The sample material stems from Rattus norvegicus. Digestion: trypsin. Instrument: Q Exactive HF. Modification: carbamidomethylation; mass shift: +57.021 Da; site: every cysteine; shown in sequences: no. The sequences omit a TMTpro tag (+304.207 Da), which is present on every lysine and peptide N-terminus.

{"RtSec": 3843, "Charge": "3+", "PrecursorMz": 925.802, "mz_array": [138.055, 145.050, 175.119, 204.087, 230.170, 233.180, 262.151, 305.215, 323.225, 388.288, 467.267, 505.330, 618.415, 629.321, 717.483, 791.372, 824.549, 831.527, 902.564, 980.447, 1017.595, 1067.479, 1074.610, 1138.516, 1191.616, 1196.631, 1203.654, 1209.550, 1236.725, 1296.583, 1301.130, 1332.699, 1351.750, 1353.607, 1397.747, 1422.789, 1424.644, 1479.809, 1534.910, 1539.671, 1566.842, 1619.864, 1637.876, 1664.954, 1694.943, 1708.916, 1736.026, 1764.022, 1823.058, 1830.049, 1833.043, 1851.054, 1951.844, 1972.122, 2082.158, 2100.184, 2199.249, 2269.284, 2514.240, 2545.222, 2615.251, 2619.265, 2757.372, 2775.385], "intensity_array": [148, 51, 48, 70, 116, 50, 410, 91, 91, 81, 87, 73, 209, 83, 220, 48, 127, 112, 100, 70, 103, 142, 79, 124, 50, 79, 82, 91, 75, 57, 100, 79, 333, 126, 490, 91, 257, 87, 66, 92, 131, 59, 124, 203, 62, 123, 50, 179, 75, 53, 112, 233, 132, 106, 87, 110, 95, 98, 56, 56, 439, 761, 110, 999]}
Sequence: SKPWEDAGSAASSCTAALDSR [0.99]
Modified residues: only the fixed ones | Formula: C104[13C]14H189N29[15N]4O41S | Bonds covered: 11 of 20 | Source protein: Smilar to human chromosome 6 open reading frame 226 (C9h6orf226, A0ABK0LJR9) | Protein positions: 63-83 | Precursor neutral mass: 2774.384 Da
Explained peaks: y1 175.12 | y2 262.15 | tag ion 305.22 | b2 824.55 | y9 980.45 | y10 1067.48 | y11 1138.52 | y12 1209.55 | b5 1236.73 | y13 1296.58 | b20++ 1301.13 | b6 1351.75 | y14 1353.61 | b7 1422.79 | y15 1424.64 | b8 1479.81 | y16 1539.67 | b9 1566.84 | b10-H2O 1619.86 | b10 1637.88 | b11 1708.92 | y19 1951.84 | b19 2514.24 | precursor 2775.39